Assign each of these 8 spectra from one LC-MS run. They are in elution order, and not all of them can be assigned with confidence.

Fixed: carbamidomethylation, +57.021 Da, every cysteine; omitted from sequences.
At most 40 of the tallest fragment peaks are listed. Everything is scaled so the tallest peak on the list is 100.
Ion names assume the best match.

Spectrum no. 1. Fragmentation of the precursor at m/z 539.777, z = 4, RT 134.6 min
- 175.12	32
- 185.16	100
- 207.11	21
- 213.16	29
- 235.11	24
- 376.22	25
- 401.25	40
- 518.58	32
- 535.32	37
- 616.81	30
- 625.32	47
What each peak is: y4 = 535.32, y10^2 = 625.32, b2 = 213.16, b3 = 376.22, y10-NH3^2 = 616.81, a2 = 185.16, int. YA-CO = 207.11, int. YA = 235.11
Leading candidate: VLYAMSELGNDWNKPYKK
Confidence: 60%
Also possible: -
Measured neutral mass: 2155.079 Da

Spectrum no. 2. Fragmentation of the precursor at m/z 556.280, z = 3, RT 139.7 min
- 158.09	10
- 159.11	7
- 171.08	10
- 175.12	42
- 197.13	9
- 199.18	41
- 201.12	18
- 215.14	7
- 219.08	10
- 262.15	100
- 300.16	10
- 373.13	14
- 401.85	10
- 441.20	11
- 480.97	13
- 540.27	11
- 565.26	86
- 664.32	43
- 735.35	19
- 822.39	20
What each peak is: y1 = 175.12, y2 = 262.15, y5 = 565.26, y6 = 664.32, y7 = 735.35, y8 = 822.39, y1-NH3 = 158.09, a2 = 199.18, int. IGE = 300.16, int. GEDA = 373.13
Leading candidate: LIGEDAVFSAVSTDSR
Confidence: 90%
Also possible: -
PTMs: none
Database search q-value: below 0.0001
Measured neutral mass: 1665.818 Da

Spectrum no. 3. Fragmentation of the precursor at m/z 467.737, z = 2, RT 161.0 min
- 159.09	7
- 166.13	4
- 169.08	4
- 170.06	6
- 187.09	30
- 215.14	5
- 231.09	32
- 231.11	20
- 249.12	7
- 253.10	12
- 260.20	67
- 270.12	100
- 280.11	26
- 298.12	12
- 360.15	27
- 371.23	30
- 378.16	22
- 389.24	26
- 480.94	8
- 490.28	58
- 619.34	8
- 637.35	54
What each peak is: y2 = 260.20, y3 = 389.24, y4 = 490.28, y5 = 637.35, b2 = 298.12, y3-H2O = 371.23, y5-H2O = 619.34, b2-H2O = 280.11, a2 = 270.12, int. FT = 249.12, int. FTE-H2O = 360.15, int. FTE = 378.16, imm. W = 159.09
Leading candidate: [-17.0265]-QWFTEIK
Confidence: 99%
Also possible: -
PTMs: cyclisation to pyroglutamate on the N-terminus
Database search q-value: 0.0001
Measured neutral mass: 933.459 Da

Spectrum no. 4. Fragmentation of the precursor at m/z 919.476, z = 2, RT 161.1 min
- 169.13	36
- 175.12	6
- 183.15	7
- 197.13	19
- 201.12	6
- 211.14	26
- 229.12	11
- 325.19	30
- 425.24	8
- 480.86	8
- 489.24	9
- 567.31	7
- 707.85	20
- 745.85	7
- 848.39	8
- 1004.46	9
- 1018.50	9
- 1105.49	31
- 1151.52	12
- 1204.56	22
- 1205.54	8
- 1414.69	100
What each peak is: y1 = 175.12, y4 = 489.24, y7 = 848.39, y10 = 1105.49, y11 = 1204.56, y13 = 1414.69, y13^2 = 707.85, b4 = 325.19, int. VP-CO = 169.13, int. PL-CO = 183.15, int. VP = 197.13, int. PL = 211.14, int. PLVD = 425.24, int. PLVDAA = 567.31
Leading candidate: AGVPVPLVDAAIMDEQGR
Confidence: 90%
Also possible: -
PTMs: none
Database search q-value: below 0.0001
Measured neutral mass: 1836.937 Da

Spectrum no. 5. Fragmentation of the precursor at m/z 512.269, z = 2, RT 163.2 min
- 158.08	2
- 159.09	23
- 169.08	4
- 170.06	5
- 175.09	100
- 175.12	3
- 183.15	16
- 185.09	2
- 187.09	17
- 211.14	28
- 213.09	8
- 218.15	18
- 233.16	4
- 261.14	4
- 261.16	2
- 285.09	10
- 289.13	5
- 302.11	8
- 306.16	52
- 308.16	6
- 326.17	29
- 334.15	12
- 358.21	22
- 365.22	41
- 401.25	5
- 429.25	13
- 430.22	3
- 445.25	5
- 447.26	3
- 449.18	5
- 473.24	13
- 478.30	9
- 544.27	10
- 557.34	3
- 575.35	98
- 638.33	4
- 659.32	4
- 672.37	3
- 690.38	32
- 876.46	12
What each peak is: y2 = 218.15, y3 = 365.22, y4 = 478.30, y5 = 575.35, y6 = 690.38, y7 = 876.46, b2 = 334.15, b3 = 449.18, b5 = 659.32, y6-H2O = 672.37, y7-NH3^2 = 430.22, a2 = 306.16, int. PL-CO = 183.15, int. DP-CO = 185.09, int. PL = 211.14, int. DP = 213.09, int. LF-CO = 233.16, int. LF = 261.16, int. WD = 302.11, int. DPL = 326.17, int. PLF = 358.21, int. PLFA = 429.25, int. DPLF = 473.24, imm. W = 159.09
Leading candidate: FWDPLFAK
Confidence: 99%
Also possible: -
PTMs: none
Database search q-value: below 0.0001
Measured neutral mass: 1022.523 Da

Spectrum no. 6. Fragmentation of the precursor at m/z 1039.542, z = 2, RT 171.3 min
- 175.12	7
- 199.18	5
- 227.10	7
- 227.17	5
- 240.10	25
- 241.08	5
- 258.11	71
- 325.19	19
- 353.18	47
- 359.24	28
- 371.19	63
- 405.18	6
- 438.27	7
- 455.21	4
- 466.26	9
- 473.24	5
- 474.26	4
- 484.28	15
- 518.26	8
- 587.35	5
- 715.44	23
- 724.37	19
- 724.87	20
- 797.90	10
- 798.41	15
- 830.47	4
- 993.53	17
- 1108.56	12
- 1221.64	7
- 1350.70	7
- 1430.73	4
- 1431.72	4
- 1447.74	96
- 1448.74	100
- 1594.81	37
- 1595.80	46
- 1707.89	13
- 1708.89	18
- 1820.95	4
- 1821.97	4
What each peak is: y1 = 175.12, y3 = 359.24, y4 = 474.26, y5 = 587.35, y6 = 715.44, y7 = 830.47, y8 = 993.53, y9 = 1108.56, y10 = 1221.64, y11 = 1350.70, y12 = 1447.74, y12^2 = 724.37, y13 = 1594.81, y13^2 = 797.90, y14 = 1707.89, b2 = 258.11, b3 = 371.19, b4 = 484.28, b2-H2O = 240.10, b2-NH3 = 241.08, b3-H2O = 353.18, b4-H2O = 466.26, int. II-CO = 199.18, int. PE = 227.10, int. II = 227.17, int. PEID = 455.21, y12^2 M+1 = 724.87, y13^2 M+1 = 798.41, y12 M+1 = 1448.74, y13 M+1 = 1595.80, y14 M+1 = 1708.89
Leading candidate: EQIIFPEIDYDKIDALR
Confidence: 99%
Also possible: -
PTMs: none
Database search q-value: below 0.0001
Measured neutral mass: 2077.069 Da

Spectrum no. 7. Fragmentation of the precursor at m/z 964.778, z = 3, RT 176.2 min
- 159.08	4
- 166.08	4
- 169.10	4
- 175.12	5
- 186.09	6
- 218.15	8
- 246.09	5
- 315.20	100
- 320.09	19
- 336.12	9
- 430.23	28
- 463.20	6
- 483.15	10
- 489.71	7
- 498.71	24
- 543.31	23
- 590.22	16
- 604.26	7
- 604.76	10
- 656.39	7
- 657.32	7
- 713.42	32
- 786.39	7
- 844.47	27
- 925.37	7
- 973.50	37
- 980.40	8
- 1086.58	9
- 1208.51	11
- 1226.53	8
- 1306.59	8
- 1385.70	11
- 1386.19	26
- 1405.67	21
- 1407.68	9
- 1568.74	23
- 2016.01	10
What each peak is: y2 = 218.15, y3 = 315.20, y4 = 430.23, y5 = 543.31, y6 = 656.39, y7 = 713.42, y8 = 844.47, y9 = 973.50, y10 = 1086.58, y13 = 1405.67, y14 = 1568.74, b2 = 186.09, b9 = 925.37, b6-NH3 = 590.22, b13-NH3 = 1208.51, b14-H2O = 1306.59, int. TG = 159.08, int. PA = 169.10, int. GDM[+15.9949] = 320.09, int. YGD = 336.12, int. YGDM[+15.9949] = 483.15
Leading candidate: QGSGNYGFNAATGVYGDM[+15.9949]IEMGILDPAK
Confidence: 90%
Also possible: -
PTMs: oxidation on M18
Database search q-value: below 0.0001
Measured neutral mass: 2891.312 Da

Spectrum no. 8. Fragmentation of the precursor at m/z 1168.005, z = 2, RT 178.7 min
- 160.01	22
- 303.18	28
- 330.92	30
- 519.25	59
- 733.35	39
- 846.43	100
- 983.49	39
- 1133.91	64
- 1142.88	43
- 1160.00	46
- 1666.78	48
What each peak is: y2 = 303.18, y4 = 519.25, y6 = 733.35, y7 = 846.43, y8 = 983.49
Leading candidate: STYCGTFGAEFMHIVDSEQR
Confidence: 90%
Also possible: -
PTMs: only the fixed ones
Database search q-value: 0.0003
Measured neutral mass: 2333.995 Da

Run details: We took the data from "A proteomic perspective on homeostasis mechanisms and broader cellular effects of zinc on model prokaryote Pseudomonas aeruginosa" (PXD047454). The sample derives from Pseudomonas aeruginosa PAO1. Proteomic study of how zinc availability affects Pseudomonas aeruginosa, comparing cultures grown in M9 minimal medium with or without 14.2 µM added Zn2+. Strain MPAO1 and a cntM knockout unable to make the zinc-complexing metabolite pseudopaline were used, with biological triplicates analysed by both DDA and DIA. Peptides were produced with trypsin as the protease. MS/MS acquired on Q Exactive.